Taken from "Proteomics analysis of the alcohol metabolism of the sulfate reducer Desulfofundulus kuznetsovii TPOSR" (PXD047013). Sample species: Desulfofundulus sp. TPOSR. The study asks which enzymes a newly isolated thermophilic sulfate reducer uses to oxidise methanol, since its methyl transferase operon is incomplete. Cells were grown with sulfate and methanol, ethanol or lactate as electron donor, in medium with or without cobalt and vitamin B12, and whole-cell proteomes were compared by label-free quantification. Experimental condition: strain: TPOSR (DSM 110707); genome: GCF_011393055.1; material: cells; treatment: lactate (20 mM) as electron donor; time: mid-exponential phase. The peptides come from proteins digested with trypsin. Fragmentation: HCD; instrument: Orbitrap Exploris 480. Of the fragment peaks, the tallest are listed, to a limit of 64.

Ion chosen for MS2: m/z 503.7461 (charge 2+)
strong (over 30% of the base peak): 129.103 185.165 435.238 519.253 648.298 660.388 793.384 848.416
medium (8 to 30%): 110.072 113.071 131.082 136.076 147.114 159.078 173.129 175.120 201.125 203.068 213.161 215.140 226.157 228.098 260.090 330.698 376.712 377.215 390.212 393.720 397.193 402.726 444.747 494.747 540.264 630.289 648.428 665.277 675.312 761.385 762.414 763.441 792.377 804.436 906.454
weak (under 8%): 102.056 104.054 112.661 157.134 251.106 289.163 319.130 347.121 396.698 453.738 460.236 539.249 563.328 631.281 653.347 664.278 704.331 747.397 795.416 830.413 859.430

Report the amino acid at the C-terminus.
R, that is, arginine.

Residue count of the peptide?
It has 9 residues.

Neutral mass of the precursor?
In daltons, 1005.478, from (m/z − 1.00728) × 2.

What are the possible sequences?
GTSLEETNR, probability 99%

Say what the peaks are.
102.056 -> Imm-E, 131.082 -> a2, 159.078 -> b2, 175.120 -> y1, 228.098 -> b3-H2O, 289.163 -> y2, 390.212 -> y3, 494.747 -> precursor-H2O 2+, 519.253 -> y4, 630.289 -> y5-H2O, 648.298 -> y5, 761.385 -> y6, 830.413 -> y7-H2O, 848.416 -> y7